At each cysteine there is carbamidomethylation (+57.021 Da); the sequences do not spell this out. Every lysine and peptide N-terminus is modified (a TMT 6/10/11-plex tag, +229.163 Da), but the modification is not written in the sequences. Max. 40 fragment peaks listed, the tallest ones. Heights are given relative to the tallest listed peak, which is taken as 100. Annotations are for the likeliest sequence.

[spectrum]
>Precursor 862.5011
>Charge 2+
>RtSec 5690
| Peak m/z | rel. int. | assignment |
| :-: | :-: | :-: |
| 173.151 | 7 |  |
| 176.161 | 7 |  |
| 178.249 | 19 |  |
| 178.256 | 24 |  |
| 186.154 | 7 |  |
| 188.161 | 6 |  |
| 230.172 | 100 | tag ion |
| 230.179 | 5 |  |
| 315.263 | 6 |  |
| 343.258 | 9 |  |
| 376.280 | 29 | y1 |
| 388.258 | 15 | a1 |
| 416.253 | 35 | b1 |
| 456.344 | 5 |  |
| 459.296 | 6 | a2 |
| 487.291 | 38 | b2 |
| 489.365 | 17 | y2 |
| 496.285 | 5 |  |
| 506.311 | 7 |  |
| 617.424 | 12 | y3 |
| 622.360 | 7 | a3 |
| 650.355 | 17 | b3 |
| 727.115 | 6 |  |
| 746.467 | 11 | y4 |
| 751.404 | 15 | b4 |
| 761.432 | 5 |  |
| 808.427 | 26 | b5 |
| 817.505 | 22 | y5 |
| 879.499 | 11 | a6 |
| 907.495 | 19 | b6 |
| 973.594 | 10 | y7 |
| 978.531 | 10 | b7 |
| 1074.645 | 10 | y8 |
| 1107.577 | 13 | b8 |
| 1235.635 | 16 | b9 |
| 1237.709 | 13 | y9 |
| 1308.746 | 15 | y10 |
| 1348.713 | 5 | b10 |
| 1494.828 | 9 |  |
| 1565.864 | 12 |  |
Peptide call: WAYTGVAEQLK (firm)
PTMs: only the fixed ones; Error: +9.6 ppm; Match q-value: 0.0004; From protein: Uncharacterized protein (Dhaf_3280, B8G2E8); Species: Desulfitobacterium hafniense; Neutral mass: 1722.988 Da

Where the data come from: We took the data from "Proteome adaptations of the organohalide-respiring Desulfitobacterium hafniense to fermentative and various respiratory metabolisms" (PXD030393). The sample material stems from Desulfitobacterium hafniense DCB-2. The sample: strain: DCB-2; material: cells; extract: OFF-Gel peptide fraction; fraction: 06. Digestion protease: trypsin. Instrument: Orbitrap Fusion Lumos; fragmentation: HCD.